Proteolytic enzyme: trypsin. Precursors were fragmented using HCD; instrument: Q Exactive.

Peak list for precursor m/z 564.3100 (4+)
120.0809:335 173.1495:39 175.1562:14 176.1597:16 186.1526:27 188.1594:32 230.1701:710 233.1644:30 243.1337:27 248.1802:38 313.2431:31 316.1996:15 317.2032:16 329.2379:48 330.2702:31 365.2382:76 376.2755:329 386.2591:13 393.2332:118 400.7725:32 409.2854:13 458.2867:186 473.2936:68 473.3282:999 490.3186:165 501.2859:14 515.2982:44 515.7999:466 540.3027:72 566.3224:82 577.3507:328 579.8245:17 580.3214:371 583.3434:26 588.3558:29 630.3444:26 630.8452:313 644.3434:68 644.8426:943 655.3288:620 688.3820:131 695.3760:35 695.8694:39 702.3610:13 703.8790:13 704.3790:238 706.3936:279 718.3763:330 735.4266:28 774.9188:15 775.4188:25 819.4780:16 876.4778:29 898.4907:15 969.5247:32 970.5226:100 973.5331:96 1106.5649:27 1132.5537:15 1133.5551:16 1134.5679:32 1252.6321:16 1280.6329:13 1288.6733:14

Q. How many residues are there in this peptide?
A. Peptide length = 13 residues.

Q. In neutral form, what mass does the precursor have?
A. M = (m/z − 1.00728) × 4 = 2253.211 Da.

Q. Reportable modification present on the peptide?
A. Yes. Modification list: a TMT 6/10/11-plex tag on the N-terminus, a TMT 6/10/11-plex tag on K3 and a TMT 6/10/11-plex tag on K13.

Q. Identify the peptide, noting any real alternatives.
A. (+229.16)-VNK(+229.16)DDEEFIESNK(+229.16)
Match confidence: very strong, 99%

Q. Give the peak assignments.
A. 376.2755 [y1]; 490.3186 [y2]; 577.3507 [y3]; 706.3936 [y4]; 819.4780 [y5]; 329.2379 [b1]; 400.7725 [b3++]; 458.2867 [b4++]; 515.7999 [b5++]; 580.3214 [b6++]; 1288.6733 [b7]; 644.8426 [b7++]; 718.3763 [b8++]; 774.9188 [b9++]; 473.2936 [y2-NH3]; 688.3820 [y4-H2O]; 243.1337 [internal IE]; 702.3610 [internal NK(+229.16)DD]; 120.0809 [imm F]; 230.1701 [intact tag]; 775.4188 [b9++ M+1]